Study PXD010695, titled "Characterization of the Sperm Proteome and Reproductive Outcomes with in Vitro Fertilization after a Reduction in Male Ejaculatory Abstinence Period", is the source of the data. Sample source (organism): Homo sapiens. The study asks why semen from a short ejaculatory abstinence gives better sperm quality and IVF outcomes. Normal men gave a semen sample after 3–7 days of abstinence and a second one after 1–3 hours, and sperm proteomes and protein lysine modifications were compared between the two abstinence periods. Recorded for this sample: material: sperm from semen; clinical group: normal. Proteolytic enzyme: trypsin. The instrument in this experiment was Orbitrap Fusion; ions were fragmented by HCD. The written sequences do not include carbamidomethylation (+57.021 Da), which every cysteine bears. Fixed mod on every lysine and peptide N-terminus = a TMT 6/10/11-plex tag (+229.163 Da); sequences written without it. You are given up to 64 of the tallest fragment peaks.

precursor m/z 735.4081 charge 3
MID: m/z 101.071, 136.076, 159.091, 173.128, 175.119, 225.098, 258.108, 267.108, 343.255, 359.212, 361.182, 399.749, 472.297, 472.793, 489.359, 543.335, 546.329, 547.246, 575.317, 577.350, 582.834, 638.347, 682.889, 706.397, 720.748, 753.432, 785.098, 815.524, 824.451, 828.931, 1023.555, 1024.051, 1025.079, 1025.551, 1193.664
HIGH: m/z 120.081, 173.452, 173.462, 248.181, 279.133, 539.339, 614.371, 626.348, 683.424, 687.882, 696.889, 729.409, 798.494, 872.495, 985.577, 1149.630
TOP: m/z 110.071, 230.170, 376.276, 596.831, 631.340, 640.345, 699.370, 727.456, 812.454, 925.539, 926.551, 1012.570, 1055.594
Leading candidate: ELAALAQEHSILCYK (prob. 99%)
Chemical formula: C93[13C]8H164N22[15N]2O28S | Matched intensity: 71% | Backbone bonds with an ion: 14 of 14 | Order not fixed by the main ion series: none
Ions assigned: y4 at 812.454; y3 at 699.370; immonium H at 110.071; b8 at 1055.594; y6 at 1012.570; y1 at 376.276; b10++ at 640.345; b5 at 727.456; b10-H2O++ at 631.340; whole tag at 230.170; b7 at 926.551; y5 at 925.539; b9++ at 596.831; b6 at 798.494; b4 at 614.371; y2 at 539.339; b11-H2O++ at 687.882; prec-H2O+++ at 729.409; y7 at 1149.630; b11++ at 696.889; b12++ at 753.432; immonium Y at 136.076; y7++ at 575.317; b1 at 359.212; b2 at 472.297; b3 at 543.335; internal-HS at 225.098; immonium Q at 101.071; internal-EH at 267.108; internal-QE at 258.108